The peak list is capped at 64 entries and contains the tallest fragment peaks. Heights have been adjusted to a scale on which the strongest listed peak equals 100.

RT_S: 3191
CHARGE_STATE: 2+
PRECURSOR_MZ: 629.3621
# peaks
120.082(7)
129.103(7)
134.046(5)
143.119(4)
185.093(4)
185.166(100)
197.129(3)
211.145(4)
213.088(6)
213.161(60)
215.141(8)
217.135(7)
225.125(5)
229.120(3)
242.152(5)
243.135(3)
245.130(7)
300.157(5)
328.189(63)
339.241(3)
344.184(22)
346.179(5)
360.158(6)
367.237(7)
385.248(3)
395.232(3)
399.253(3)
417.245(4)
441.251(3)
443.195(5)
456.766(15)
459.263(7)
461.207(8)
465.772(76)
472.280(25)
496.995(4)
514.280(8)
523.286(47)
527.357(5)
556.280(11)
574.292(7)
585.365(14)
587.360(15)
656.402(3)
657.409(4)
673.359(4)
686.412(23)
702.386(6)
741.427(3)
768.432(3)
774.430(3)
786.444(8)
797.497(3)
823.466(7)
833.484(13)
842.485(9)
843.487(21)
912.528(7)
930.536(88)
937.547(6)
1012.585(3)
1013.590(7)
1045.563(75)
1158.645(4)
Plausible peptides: {"VIDPFTIKPLD": "tentative, 50%", "VLDPFTIKPLD": "tentative, 50%"}
These differ only by I and L, which have the same mass.
Neutral mass: 1256.710 Da
Assigned peaks, assuming the first: immonium F = 120.08; y1 = 134.05; DP-CO internal = 185.09; a2 = 185.17; TI-H2O internal = 197.13; PL internal = 211.15; DP internal = 213.09; b2 = 213.16; TI internal = 215.14; PF-CO internal = 217.14; y2-H2O = 229.12; PF internal = 245.13; b3 = 328.19; IKP internal = 339.24; y3 = 344.18; PFT internal = 346.18; DPF internal = 360.16; y7(2+) = 417.25; y8-H2O(2+) = 456.77; PFTI internal = 459.26; DPFT internal = 461.21; y8(2+) = 465.77; y4 = 472.28; y9-H2O(2+) = 514.28; y9(2+) = 523.29; y5 = 585.37; PFTIK internal = 587.36; b6 = 673.36; y6 = 686.41; b7-H2O = 768.43; b7 = 786.44; y7 = 833.48; y8-H2O = 912.53; y8 = 930.54; y9 = 1045.56; y10 = 1158.65

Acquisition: The sample was sourced from Homo sapiens. Peptide fragmentation: HCD.